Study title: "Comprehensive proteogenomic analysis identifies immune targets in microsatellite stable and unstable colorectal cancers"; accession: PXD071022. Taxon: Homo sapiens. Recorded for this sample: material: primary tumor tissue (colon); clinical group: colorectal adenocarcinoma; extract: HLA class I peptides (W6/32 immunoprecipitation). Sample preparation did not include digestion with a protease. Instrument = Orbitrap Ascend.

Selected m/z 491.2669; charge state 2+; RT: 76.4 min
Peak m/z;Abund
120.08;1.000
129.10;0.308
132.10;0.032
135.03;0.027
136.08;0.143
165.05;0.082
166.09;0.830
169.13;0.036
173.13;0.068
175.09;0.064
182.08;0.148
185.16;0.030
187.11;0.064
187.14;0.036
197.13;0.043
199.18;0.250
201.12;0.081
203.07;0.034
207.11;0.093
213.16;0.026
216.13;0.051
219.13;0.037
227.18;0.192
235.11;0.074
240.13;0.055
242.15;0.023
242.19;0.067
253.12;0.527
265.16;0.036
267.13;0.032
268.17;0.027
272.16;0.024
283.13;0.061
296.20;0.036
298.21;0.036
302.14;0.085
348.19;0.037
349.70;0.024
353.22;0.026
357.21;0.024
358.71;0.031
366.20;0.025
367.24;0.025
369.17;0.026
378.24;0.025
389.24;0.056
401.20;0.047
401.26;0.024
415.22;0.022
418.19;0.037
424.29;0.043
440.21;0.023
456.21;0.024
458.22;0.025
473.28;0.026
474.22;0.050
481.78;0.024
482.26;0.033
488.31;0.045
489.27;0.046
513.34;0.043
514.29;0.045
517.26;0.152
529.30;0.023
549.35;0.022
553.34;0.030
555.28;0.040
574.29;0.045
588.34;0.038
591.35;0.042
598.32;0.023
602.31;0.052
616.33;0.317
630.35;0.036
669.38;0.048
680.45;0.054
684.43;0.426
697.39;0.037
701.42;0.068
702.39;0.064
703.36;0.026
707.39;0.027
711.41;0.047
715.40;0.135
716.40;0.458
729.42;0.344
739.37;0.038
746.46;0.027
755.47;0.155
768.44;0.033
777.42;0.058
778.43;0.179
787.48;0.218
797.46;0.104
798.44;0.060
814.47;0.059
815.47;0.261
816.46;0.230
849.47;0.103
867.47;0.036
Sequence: SKSDVVLSF (prob. 99%)
Mods: none
Chemical formula: C44H72N10O15
Calculated mass: 980.5179 Da
Backbone bonds with an ion: 6 of 8
Precursor neutral mass: 980.519 Da
Matched peaks: imm. F (120.08), y1 (166.09), b2 (216.13), y2-H2O (235.11), y2 (253.12), int(SDV) (302.14), y3-H2O (348.19), y3 (366.20), int(SDVV) (401.20), b4 (418.19), precursor-H2O++ (482.26), a5 (489.27), b5 (517.26), a6 (588.34), b6-H2O (598.32), b6 (616.33), a7 (701.42), b7-H2O (711.41), b7 (729.42), b8-H2O (798.44)